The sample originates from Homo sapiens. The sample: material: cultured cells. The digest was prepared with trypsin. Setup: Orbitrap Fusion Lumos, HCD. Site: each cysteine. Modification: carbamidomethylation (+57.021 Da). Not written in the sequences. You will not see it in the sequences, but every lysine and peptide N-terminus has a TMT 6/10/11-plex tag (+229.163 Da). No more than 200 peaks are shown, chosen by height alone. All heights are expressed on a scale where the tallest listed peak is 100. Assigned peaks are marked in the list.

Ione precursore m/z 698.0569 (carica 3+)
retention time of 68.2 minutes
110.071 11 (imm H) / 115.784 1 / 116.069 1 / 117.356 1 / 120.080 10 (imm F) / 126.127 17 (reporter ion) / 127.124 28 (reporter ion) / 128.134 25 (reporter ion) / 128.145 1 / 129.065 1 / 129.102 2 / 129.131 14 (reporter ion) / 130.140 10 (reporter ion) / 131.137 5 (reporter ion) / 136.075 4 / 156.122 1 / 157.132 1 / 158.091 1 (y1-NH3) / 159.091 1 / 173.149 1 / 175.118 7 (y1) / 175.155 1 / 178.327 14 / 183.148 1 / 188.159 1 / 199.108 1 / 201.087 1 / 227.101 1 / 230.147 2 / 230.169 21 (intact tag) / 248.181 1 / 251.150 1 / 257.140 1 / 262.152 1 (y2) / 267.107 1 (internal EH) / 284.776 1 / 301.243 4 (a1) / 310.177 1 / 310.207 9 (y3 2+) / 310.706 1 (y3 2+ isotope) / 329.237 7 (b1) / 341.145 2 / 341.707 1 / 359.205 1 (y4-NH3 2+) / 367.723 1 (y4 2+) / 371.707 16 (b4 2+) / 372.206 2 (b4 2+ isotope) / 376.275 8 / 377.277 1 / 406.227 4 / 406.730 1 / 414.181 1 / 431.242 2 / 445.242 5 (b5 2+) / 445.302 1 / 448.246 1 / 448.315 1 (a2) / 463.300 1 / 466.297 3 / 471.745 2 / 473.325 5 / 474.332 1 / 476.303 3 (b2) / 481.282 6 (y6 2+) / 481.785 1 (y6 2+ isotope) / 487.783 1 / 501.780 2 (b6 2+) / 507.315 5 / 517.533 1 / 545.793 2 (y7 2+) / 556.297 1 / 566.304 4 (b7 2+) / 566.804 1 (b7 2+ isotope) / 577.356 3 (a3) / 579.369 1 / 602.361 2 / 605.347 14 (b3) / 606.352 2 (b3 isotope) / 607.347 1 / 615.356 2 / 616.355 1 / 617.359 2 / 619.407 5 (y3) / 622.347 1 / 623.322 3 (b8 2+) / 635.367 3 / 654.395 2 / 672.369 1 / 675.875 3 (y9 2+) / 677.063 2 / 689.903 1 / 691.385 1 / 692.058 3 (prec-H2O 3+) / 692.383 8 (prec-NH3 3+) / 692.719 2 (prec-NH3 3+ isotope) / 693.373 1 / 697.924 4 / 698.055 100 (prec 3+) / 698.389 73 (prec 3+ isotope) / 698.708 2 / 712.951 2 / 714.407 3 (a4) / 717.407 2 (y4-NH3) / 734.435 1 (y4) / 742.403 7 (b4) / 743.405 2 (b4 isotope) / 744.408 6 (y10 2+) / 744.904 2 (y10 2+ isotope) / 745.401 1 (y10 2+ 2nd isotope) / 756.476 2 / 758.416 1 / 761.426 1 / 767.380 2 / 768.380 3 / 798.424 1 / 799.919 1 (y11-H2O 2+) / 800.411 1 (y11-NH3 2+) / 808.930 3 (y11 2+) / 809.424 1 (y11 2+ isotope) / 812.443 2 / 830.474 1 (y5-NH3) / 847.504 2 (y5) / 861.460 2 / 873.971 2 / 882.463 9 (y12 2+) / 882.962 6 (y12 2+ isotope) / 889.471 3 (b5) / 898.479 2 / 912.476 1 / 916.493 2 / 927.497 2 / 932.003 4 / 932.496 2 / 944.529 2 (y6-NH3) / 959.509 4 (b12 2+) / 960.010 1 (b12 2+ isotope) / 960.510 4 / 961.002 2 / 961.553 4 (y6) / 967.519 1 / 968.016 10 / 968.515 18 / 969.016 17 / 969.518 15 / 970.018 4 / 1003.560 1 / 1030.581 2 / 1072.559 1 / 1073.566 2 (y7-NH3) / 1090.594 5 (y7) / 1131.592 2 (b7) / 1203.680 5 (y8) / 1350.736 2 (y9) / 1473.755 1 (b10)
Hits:
- VFEHFLENLDKSR	confident
PTMs: only the fixed ones; Monoisotopic mass: 2091.1519 Da; Cleavages seen: 12 of 12; Protein match: DNA primase small subunit (PRIM1, P49642); Residues: 394-406; Residues the ladder does not order: none